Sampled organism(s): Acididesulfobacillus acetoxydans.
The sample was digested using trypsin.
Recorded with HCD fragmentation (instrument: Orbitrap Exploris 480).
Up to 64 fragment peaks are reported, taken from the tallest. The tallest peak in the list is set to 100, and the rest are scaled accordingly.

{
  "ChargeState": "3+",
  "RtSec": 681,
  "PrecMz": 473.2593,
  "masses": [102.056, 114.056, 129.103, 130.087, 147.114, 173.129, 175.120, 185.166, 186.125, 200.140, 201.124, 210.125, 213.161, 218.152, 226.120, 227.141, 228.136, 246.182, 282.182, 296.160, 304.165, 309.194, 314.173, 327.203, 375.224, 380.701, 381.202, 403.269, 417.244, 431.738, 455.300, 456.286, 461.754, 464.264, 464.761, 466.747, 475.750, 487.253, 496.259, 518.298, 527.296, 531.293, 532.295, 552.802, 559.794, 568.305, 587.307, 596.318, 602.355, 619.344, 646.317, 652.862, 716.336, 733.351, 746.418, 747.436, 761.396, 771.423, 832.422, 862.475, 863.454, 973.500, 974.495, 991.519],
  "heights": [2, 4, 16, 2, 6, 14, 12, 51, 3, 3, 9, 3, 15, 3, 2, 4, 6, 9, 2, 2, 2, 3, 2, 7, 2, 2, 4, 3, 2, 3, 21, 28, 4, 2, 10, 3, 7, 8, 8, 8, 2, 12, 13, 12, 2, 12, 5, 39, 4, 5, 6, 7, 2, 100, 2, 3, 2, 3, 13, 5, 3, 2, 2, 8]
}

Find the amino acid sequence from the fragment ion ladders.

Precursor m/z = 473.2593, charge = 3+, neutral mass = 1416.756 Da.

y ladder as read from the C-terminus, with water plus a proton (19.018) as the base:
y1 147.114: +128.096 = K
y2 218.152: +71.038 = A
y4 403.269: +185.117 = a mass that would fit G + K
y6 619.344: +216.075 = a mass that would fit C + L/I, or D + T, or E + S
y7 747.436: +128.092 = K
y8 862.475: +115.039 = D
y9 991.519: +129.044 = E
Subtracting the last y ion from MH+: 426.24 = a gap, left open

b fragments, read from the N-terminus, starting with one proton (1.007):
b1 114.056: +113.049 = A with the terminal +42.01
b2 227.141: +113.085 = L/I
b3 314.173: +87.032 = S

Across the two ladders, b 314.173 to the complement of y 991.519: 113.08 = L/I

From these steps alone: (+42.01)-ALSLEDK<gap 216.075><gap 185.117>AK. I and L are not distinguished.

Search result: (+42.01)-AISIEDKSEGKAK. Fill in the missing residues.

SE accounts for the 216.075 gap (calc. 216.075).
GK accounts for the 185.117 gap (calc. 185.116).
Calculated mass 1416.746 Da; observed 1416.756 Da.

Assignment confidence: very high, 99%
Fragment matches: [(147.11, "y1"), (218.15, "y2"), (403.27, "y4"), (619.34, "y6"), (747.44, "y7"), (862.48, "y8"), (431.74, "y8++"), (991.52, "y9"), (496.26, "y9++"), (552.80, "y10++"), (596.32, "y11++"), (652.86, "y12++"), (114.06, "b1"), (227.14, "b2"), (314.17, "b3"), (129.10, "y1-H2O"), (130.09, "y1-NH3"), (200.14, "y2-H2O"), (201.12, "y2-NH3"), (973.50, "y9-H2O"), (487.25, "y9-H2O++"), (587.31, "y11-H2O++"), (296.16, "b3-H2O"), (102.06, "immonium E"), (974.50, "y9-H2O 13C")]
Probably co-isolated: LVSDNLER, 2+, precursor 473.26. Ions: y1 175.12, b2 213.16, y2 304.17, y4 531.29, y5 646.32, y6 733.35, y7 832.42